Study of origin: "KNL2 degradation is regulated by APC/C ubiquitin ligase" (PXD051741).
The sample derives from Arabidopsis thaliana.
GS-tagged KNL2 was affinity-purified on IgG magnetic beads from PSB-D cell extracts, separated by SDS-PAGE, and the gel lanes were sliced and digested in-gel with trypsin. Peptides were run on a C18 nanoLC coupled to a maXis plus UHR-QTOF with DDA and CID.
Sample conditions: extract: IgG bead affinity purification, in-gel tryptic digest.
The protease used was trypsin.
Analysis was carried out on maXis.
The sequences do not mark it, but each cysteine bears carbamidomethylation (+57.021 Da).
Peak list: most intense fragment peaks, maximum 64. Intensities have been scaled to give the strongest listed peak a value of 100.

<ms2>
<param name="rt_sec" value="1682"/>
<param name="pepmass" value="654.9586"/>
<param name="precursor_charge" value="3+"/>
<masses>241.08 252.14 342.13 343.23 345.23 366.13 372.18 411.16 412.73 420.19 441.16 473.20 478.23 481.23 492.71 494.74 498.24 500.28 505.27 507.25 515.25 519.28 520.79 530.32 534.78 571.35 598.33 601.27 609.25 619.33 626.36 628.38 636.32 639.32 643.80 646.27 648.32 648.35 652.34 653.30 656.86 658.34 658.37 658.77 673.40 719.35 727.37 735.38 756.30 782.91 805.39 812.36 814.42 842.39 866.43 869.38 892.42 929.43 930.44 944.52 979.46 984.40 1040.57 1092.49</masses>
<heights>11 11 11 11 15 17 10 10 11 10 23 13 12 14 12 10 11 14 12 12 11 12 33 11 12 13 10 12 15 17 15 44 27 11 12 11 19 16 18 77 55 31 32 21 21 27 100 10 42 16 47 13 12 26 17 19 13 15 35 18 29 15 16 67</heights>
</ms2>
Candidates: {"M(ox)LHGEDGIDSSGETEELK": 0.90}
Formula: C79H127N21O35S; Calculated monoisotopic mass: 1961.8524 Da; Intensity explained: 16%; Cleavages seen: 6 of 17; Residues the ladder does not order: M1-G7, G12-E13, T14-K18
Peak labels:
* 619.33 = y5
* 805.39 = y7 +GE
* 892.42 = y8 +S
* 979.46 = y9 +S
* 756.30 = b7
* 869.38 = b8 +I
* 984.40 = b9 +D
* 492.71 = b9^2
* 481.23 = y9-H2O^2